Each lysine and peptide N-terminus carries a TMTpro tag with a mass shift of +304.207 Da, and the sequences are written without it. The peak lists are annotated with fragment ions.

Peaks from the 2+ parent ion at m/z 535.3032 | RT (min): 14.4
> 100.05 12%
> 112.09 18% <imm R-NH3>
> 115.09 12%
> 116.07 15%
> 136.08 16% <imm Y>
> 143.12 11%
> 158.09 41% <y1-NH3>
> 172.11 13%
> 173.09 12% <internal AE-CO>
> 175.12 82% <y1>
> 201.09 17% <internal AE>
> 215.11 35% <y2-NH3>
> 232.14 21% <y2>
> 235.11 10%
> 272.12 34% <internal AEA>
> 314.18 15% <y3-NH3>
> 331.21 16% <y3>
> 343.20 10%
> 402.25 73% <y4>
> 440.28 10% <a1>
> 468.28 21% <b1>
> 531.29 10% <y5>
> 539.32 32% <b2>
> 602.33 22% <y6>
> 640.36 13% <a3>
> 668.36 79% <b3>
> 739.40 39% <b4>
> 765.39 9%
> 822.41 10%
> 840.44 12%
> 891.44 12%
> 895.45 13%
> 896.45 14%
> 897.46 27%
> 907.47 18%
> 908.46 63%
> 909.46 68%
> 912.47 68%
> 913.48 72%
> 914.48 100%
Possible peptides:
#1 YAEAVGR, 99%
Modifications: only the fixed ones | Molecular formula: C41[13C]7H77N11[15N]2O14 | Precursor mass error: +2.8 ppm | Share of listed intensity explained: 52% | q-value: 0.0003 | From protein: Phosphoglycerate kinase 1 (Pgk1, P09411) | Protein's organism: Mus musculus | Order taken from the database: none

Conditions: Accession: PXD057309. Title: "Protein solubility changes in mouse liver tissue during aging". The sample originates from Mus musculus. Experimental condition: run type: fraction series; material: liver; fraction: 22. Proteolysis: trypsin. Fragmentation was carried out by HCD, with Orbitrap Exploris 480 as the instrument.